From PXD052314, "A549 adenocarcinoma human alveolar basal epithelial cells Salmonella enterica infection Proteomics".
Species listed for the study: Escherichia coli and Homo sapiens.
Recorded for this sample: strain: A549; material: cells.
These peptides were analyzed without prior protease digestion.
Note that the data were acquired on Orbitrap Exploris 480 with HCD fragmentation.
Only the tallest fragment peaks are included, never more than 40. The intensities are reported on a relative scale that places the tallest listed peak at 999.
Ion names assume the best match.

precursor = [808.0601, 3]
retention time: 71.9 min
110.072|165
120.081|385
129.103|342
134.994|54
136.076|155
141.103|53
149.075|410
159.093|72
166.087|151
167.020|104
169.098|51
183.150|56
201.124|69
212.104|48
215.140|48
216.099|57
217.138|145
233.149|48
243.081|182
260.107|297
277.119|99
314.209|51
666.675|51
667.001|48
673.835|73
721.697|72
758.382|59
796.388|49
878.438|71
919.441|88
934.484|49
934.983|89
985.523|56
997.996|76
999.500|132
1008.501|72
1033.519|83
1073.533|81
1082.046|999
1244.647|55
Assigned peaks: [(166.09, "y1"), (1244.65, "y9"), (998.00, "y15(2+)"), (1033.52, "y16(2+)"), (1082.05, "y17(2+)"), (721.70, "y17(3+)"), (260.11, "b2"), (277.12, "y2-18"), (1073.53, "y17-17(2+)"), (243.08, "b2-17"), (141.10, "internal PA-28"), (169.10, "internal PA"), (120.08, "F immonium"), (136.08, "Y immonium"), (159.09, "W immonium")]
Best match: MQPASAKWYDRRDYVFIEF, 0.90
PTMs: none; Molecular formula: C113H160N28O30S; Calculated monoisotopic mass: 2421.1576 Da; Precursor error: +0.4 ppm; Cleavages seen: 5 of 18; Taxon: Homo sapiens; Neutral mass: 2421.158 Da; Residues whose order the peaks leave open: M1-Q2, S5-D10, R11-E18